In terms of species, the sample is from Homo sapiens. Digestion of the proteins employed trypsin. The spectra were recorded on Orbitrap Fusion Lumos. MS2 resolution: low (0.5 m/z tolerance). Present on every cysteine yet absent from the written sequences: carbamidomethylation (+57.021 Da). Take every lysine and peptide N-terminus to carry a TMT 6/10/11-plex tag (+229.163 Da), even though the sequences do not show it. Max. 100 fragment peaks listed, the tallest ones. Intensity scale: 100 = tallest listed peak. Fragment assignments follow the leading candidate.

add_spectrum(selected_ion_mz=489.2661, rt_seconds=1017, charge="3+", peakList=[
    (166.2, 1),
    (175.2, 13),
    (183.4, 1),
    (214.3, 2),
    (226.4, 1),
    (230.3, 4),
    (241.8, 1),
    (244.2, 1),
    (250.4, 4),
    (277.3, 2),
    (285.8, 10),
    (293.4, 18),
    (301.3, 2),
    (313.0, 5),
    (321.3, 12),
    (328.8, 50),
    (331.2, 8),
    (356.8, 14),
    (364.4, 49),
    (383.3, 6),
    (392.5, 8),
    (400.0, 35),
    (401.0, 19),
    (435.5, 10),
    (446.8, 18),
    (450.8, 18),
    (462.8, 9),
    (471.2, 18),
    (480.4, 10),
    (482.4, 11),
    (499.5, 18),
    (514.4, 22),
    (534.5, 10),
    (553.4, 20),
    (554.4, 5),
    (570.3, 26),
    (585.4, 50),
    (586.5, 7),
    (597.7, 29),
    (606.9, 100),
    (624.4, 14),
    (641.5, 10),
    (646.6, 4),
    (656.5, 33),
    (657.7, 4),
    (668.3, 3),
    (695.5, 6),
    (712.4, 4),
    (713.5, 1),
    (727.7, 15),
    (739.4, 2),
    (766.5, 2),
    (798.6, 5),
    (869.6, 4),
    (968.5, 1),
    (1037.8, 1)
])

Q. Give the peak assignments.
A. 175.2: y1; 331.2: y2; 668.3: y5; 739.4: y6; 301.3: b1; 514.4: b4; 585.4: b5; 293.4: b5++; 656.5: b6; 328.8: b6++; 364.4: b7++; 798.6: b8; 400.0: b8++; 869.6: b9; 435.5: b9++; 646.6: b12++; 480.4: y3-H2O; 250.4: y4-H3PO4++; 641.5: y6-H3PO4; 321.3: y6-H3PO4++; 712.4: y7-H3PO4; 392.5: y8-H3PO4++; 534.5: y12-H3PO4++; 1037.8: b11-H3PO4; 597.7: b12-H3PO4++; 285.8: y5-H3PO4++ or y9-H3PO4+++; 356.8: y7-H3PO4++ or y12-H3PO4+++; 586.5: b5 iso1; 657.7: b6 iso1; 713.5: y7-H3PO4 iso1

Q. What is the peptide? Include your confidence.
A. AAAAAAAAAVS(ph)RR (confidence 0.99)

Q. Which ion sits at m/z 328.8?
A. m/z 328.8: b6++, the first 6 residues (AAAAAA), charge 2+.